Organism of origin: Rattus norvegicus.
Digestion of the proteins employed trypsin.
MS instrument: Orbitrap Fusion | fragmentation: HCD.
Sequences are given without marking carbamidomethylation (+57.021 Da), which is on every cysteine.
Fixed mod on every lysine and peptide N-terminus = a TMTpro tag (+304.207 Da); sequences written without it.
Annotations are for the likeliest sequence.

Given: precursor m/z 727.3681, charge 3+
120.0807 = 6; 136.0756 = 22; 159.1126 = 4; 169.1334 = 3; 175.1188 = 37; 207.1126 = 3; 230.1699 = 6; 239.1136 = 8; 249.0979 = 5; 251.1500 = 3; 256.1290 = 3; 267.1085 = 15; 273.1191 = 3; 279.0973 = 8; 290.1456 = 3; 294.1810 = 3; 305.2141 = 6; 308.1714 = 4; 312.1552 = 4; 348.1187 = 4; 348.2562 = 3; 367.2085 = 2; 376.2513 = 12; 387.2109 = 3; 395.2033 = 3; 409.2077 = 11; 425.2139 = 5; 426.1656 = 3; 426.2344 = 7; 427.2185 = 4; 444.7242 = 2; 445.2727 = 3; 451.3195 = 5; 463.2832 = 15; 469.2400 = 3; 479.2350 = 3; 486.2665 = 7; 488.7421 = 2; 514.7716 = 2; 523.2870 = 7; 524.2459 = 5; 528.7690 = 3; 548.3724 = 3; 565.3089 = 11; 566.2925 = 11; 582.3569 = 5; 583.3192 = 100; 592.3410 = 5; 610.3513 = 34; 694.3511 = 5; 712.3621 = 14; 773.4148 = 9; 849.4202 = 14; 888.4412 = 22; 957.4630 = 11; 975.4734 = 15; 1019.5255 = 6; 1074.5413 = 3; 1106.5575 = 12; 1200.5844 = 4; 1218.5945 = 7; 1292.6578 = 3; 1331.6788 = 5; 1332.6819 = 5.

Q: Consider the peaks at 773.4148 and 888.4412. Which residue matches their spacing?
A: The gap comes to 115.0264. The residue that fits is aspartate (D), residue mass 115.0269.

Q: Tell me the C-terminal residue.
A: Arginine, written R.

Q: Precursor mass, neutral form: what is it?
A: The m/z less the proton mass (1.00728), all multiplied by 3, is 2179.082 Da.

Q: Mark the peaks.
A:
- 175.12: y(1)
- 290.15: y(2)
- 486.27: y(4)
- 583.32: y(5)
- 712.36: y(6)
- 849.42: y(7)
- 425.21: y(7)++
- 1019.53: y(9)
- 1106.56: y(10)
- 1292.66: y(12)
- 376.25: b(1)
- 463.28: b(2)
- 610.35: b(3)
- 773.41: b(4)
- 888.44: b(5)
- 975.47: b(6)
- 1074.54: b(7)
- 1218.59: b(9)
- 1331.68: b(10)
- 273.12: y(2)-NH3
- 469.24: y(4)-NH3
- 565.31: y(5)-H2O
- 566.29: y(5)-NH3
- 694.35: y(6)-H2O
- 445.27: b(2)-H2O
- 592.34: b(3)-H2O
- 957.46: b(6)-H2O
- 1200.58: b(9)-H2O
- 348.26: a(1)
- 582.36: a(3)
- 239.11: internal HE-CO
- 249.10: internal HE-H2O
- 251.15: internal LH
- 267.11: internal HE
- 279.10: internal YD
- 294.18: internal PPV
- 308.17: internal GLH
- 312.16: internal PVD
- 395.20: internal SGLH
- 409.21: internal PPVD
- 426.17: internal FYD
- 120.08: immonium F
- 136.08: immonium Y
- 305.21: cleaved tag
- 1332.68: b(10) iso1

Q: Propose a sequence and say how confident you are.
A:
1) ASFYDSVSGLHEPPVDR (prob. 99%)

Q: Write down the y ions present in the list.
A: y1, y2, y4, y5, y6, y7, y9, y10 and y12.